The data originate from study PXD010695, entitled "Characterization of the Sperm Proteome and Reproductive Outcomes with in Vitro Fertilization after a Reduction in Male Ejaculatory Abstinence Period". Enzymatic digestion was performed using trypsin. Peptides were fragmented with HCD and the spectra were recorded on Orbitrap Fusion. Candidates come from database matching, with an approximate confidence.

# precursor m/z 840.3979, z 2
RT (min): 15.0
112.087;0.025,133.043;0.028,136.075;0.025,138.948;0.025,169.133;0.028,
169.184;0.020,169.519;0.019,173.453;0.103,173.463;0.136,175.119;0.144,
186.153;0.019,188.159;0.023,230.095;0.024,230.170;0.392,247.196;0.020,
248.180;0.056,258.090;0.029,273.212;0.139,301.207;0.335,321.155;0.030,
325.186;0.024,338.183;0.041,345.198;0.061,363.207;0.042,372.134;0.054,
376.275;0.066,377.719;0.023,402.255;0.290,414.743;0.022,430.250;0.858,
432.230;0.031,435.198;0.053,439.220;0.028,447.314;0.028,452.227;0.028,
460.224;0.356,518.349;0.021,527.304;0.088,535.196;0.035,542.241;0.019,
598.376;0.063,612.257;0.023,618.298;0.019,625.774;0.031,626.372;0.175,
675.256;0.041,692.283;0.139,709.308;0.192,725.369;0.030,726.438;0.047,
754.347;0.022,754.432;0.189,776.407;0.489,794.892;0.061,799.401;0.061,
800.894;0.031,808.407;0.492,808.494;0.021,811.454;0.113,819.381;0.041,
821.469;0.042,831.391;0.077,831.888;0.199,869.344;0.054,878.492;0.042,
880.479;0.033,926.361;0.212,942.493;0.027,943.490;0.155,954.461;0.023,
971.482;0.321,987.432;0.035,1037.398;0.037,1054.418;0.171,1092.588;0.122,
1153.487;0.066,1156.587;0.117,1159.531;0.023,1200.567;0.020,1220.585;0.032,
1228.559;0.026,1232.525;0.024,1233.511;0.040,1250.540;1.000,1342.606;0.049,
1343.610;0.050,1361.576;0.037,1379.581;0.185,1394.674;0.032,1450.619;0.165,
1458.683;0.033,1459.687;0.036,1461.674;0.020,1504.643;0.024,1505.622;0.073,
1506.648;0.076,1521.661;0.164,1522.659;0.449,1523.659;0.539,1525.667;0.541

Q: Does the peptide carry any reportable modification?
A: Yes. What should be reported: a TMT 6/10/11-plex tag on the N-terminus, carbamidomethylation on C7 and carbamidomethylation on C9.

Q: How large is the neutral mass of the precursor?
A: 1678.781 Da, found by subtracting 1.00728 from the m/z and multiplying the difference by 2.

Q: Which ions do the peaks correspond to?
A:
112.087	immonium R-NH3
133.043	immonium C(cam)
136.075	immonium Y
175.119	y1
230.095	internal C(+57.02)P-CO
230.170	cleaved tag
258.090	internal C(+57.02)P
273.212	a1
301.207	b1
321.155	y2-NH3
325.186	internal PVQ
338.183	y2
372.134	internal PC(+57.02)N
402.255	a2
430.250	b2
435.198	y3-NH3
452.227	y3
527.304	b3
535.196	internal PC(+57.02)NY
542.241	internal PVQGC(+57.02)
598.376	a4
612.257	y4
625.774	y10²⁺
626.372	b4
692.283	y5-NH3
709.308	y5
726.438	a5
754.432	b5
811.454	b6
831.391	precursor-H2O²⁺
831.888	precursor-NH3²⁺
869.344	y6
926.361	y7
943.490	a7
954.461	b7-NH3
971.482	b7
1037.398	y8-NH3
1054.418	y8
1153.487	y9
1200.567	a9
1228.559	b9
1233.511	y10-NH3
1250.540	y10
1342.606	b10
1343.610	b10+i
1361.576	y11-H2O
1379.581	y11

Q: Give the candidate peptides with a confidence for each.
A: (+229.16)-AEPVQGC(+57.02)PC(+57.02)NYR - 99%

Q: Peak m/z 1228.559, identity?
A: The ion b9 gives the peak at m/z 1228.559; it corresponds to the first 9 residues (AEPVQGCPC), charge 1+.

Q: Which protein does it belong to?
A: Spermatogenesis-associated protein 31D1 (SPATA31D1, Q6ZQQ2), residues 1451 to 1462.

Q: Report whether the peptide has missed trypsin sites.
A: Count: 0.

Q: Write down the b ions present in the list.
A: b1, b2, b3, b4, b5, b6, b7, b9 and b10.